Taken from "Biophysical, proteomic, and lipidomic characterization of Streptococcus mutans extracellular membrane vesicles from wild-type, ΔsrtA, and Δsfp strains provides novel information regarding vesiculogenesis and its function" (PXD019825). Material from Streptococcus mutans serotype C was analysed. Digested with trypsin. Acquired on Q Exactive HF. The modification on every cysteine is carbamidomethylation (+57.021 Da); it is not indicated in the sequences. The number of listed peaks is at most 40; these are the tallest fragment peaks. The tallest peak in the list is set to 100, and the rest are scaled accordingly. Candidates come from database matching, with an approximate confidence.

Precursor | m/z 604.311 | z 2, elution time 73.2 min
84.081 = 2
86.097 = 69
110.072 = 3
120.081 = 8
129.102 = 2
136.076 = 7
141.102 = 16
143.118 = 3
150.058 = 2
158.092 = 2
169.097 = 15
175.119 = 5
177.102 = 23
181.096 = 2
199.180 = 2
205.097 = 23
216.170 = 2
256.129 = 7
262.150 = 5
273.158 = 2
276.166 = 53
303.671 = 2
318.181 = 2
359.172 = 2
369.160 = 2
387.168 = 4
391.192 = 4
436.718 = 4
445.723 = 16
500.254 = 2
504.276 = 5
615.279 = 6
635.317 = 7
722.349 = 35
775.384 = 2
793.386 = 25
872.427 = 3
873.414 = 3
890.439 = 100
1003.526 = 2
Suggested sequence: GFIPASMIDTR
Reliability: confident
Other contenders: -
Molecular formula: C53H86N14O16S
Species: Streptococcus mutans
Neutral mass: 1206.607 Da
Ions assigned:
84.081 = 2 = ?
86.097 = 69 = immonium L/I
110.072 = 3 = ?
120.081 = 8 = immonium F
129.102 = 2 = ?
136.076 = 7 = ?
141.102 = 16 = int(PA-CO)
143.118 = 3 = ?
150.058 = 2 = ?
158.092 = 2 = y(1)-NH3
169.097 = 15 = int(PA)
175.119 = 5 = y(1)
177.102 = 23 = a(2)
181.096 = 2 = ?
199.180 = 2 = ?
205.097 = 23 = b(2)
216.170 = 2 = ?
256.129 = 7 = int(PAS)
262.150 = 5 = ?
273.158 = 2 = ?
276.166 = 53 = y(2)
303.671 = 2 = ?
318.181 = 2 = b(3)
359.172 = 2 = ?
369.160 = 2 = ?
387.168 = 4 = int(PASM)
391.192 = 4 = y(3)
436.718 = 4 = y(8)-H2O^2
445.723 = 16 = y(8)^2
500.254 = 2 = int(PASMI)
504.276 = 5 = y(4)
615.279 = 6 = int(PASMID)
635.317 = 7 = y(5)
722.349 = 35 = y(6)
775.384 = 2 = ?
793.386 = 25 = y(7)
872.427 = 3 = y(8)-H2O
873.414 = 3 = y(8)-NH3
890.439 = 100 = y(8)
1003.526 = 2 = y(9)